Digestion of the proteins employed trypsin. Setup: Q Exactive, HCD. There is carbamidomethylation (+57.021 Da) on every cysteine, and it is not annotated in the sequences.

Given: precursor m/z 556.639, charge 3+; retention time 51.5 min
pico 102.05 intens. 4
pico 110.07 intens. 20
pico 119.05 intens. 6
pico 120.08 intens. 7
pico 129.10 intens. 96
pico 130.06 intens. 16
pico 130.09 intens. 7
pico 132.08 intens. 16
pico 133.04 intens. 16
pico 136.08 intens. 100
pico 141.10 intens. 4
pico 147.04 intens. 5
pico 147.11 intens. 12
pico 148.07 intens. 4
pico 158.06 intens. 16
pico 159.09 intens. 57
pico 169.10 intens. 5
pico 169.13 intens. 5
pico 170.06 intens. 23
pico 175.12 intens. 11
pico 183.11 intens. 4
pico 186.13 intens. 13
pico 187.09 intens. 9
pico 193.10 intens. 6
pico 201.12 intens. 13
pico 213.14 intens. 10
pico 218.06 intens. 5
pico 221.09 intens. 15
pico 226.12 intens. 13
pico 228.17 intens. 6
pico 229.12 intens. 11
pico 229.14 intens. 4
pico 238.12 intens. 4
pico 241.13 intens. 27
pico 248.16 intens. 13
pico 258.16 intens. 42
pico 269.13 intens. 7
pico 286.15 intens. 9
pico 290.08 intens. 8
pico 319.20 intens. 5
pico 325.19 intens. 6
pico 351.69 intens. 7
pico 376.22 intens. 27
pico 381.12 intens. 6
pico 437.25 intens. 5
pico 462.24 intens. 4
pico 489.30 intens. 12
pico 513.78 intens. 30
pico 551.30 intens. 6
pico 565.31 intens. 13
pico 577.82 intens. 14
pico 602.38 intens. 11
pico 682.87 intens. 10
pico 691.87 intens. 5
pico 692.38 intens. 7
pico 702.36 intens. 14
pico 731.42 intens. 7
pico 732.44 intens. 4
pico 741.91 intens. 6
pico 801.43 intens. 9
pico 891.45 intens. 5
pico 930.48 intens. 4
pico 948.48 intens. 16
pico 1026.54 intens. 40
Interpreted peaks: 175.12 y(1) +R | 437.25 y(3) +VY | 565.31 y(4) +Q | 702.36 y(5) +H | 351.69 y(5)^2 | 801.43 y(6) +V | 1026.54 y(8) +PQ | 513.78 y(8)^2 | 577.82 y(9)^2 +K | 691.87 y(11)^2 +EV | 286.15 b(2) +WV | 682.87 y(11)-H2O^2 | 258.16 a(2) | 201.12 internal VE-CO | 226.12 internal PQ | 228.17 internal VK | 229.12 internal VE | 325.19 internal PQV | 462.24 internal PQVH | 102.05 E immonium | 110.07 H immonium | 136.08 Y immonium | 159.09 W immonium | 692.38 y(11)^2 M+1
Best candidate: WVEVKPQVHQVYR (prob. 0.99)
Calculated monoisotopic mass: 1666.8944 Da | Share of listed intensity explained: 48% | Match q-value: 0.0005 | Order not fixed by the main ion series: W1-V2, E3-V4, P6-Q7, V11-Y12
Probable second peptide in the scan: YGCELIGATK (2+), giving 147.11 y(1) | 221.09 b(2) | 248.16 y(2) | 319.20 y(3) | 376.22 y(4) | 381.12 b(3) | 489.30 y(5) | 602.38 y(6) | 731.42 y(7) | 948.48 y(9)